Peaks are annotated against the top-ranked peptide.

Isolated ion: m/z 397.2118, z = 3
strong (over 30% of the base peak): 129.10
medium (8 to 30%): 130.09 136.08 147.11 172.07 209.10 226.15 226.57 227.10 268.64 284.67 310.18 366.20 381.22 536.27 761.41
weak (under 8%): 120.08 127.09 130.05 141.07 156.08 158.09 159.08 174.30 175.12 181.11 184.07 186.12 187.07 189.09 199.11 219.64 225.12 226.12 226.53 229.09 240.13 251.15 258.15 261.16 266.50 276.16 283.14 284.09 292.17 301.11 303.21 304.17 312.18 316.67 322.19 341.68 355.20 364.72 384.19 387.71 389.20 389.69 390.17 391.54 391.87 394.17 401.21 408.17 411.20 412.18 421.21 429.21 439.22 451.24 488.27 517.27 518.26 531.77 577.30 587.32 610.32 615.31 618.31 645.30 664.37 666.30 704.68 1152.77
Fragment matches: 129.10: y1-18; 536.27: y4; 147.11: y1; 310.18: y2; 130.09: y1-17; 136.08: imm Y; 268.64: y4(2+); 381.22: y6(2+); 761.41: y6; 412.18: b4-17; 429.21: b4; 226.12: b2-17; 390.17: internal PEY; 301.11: internal NGE; 283.14: b3-17; 518.26: y4-18; 439.22: y3; 664.37: y5; 391.54: p-17(3+); 355.20: internal EPK; 411.20: b4-18; 615.31: internal PKPEY; 401.21: a4
Putative IDs:
1) KNGEPKPEYK: 99%
Mods: none
Mass error: -0.3 ppm
Cleavages seen: 6 of 9
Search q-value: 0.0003
From protein: ABC-type dipeptide transport system, periplasmic component (Ferpe_0761, H9UBI5)
Location: 160-169
Observed mass: 1188.614 Da
Stretches of unproven order: K1-E4

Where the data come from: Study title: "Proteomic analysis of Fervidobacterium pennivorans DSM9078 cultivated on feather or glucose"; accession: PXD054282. Organism: Fervidobacterium pennivorans DSM 9078. Conditions of this sample: strain: DSM 9078; genome: CP003260. Digestion enzyme: trypsin. Source instrument: Orbitrap Exploris 480.